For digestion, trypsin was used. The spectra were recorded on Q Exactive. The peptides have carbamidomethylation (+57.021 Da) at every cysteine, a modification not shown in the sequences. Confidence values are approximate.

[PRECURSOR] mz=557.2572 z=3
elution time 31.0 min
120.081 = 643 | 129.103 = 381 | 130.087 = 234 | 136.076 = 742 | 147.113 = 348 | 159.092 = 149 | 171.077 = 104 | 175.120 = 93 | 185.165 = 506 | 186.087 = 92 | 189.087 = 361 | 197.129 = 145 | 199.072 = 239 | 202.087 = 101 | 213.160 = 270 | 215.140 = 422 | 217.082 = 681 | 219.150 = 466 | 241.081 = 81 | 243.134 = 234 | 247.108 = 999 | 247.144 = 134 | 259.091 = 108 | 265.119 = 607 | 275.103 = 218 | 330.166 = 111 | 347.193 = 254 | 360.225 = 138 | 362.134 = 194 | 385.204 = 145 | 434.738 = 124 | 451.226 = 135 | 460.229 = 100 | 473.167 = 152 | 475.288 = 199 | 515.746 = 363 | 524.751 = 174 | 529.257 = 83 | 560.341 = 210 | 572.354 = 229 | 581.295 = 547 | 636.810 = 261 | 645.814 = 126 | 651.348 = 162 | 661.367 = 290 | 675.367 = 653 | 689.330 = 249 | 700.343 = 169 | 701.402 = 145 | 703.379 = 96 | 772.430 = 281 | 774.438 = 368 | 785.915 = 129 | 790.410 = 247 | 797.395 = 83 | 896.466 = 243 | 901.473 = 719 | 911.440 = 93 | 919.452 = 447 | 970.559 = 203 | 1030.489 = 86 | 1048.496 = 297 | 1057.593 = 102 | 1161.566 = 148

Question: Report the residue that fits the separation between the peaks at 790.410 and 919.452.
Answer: Delta = 129.042; match: glutamate (E) (residue mass 129.043).

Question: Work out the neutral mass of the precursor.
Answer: Computed: 1668.750 Da. Method: (m/z − 1.00728) × 3.

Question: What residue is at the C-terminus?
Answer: It is lysine (K).

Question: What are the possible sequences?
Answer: EYSELEEEWKAEK
Estimated confidence: 99%

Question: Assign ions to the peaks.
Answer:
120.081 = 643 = none | 129.103 = 381 = y1-H2O | 130.087 = 234 = y1-NH3 | 136.076 = 742 = imm. Y | 147.113 = 348 = y1 | 159.092 = 149 = imm. W | 171.077 = 104 = none | 175.120 = 93 = none | 185.165 = 506 = none | 186.087 = 92 = none | 189.087 = 361 = internal-SE-CO | 197.129 = 145 = none | 199.072 = 239 = internal-SE-H2O | 202.087 = 101 = none | 213.160 = 270 = none | 215.140 = 422 = internal-EL-CO | 217.082 = 681 = internal-SE | 219.150 = 466 = none | 241.081 = 81 = internal-EE-H2O | 243.134 = 234 = internal-EL | 247.108 = 999 = none | 247.144 = 134 = none | 259.091 = 108 = internal-EE | 265.119 = 607 = a2 | 275.103 = 218 = b2-H2O | 330.166 = 111 = y3-NH3 | 347.193 = 254 = y3 | 360.225 = 138 = none | 362.134 = 194 = b3-H2O | 385.204 = 145 = none | 434.738 = 124 = none | 451.226 = 135 = y7-H2O^2+ | 460.229 = 100 = y7^2+ | 473.167 = 152 = none | 475.288 = 199 = y4 | 515.746 = 363 = y8-H2O^2+ | 524.751 = 174 = y8^2+ | 529.257 = 83 = none | 560.341 = 210 = none | 572.354 = 229 = none | 581.295 = 547 = y9^2+ | 636.810 = 261 = y10-H2O^2+ | 645.814 = 126 = y10^2+ | 651.348 = 162 = none | 661.367 = 290 = y5 | 675.367 = 653 = none | 689.330 = 249 = y11^2+ | 700.343 = 169 = none | 701.402 = 145 = none | 703.379 = 96 = none | 772.430 = 281 = none | 774.438 = 368 = none | 785.915 = 129 = none | 790.410 = 247 = y6 | 797.395 = 83 = none | 896.466 = 243 = none | 901.473 = 719 = none | 911.440 = 93 = none | 919.452 = 447 = y7 | 970.559 = 203 = none | 1030.489 = 86 = y8-H2O | 1048.496 = 297 = y8 | 1057.593 = 102 = none | 1161.566 = 148 = none
Probable co-eluting peptide: VFQTHSPVVDSINVK (3+, m/z 557.30): b2 247.14, y3 360.23, y5 560.34, y6 675.37, b6 700.34, y7 774.44, b7 797.40, b8 896.47, y9 970.56, y10 1057.59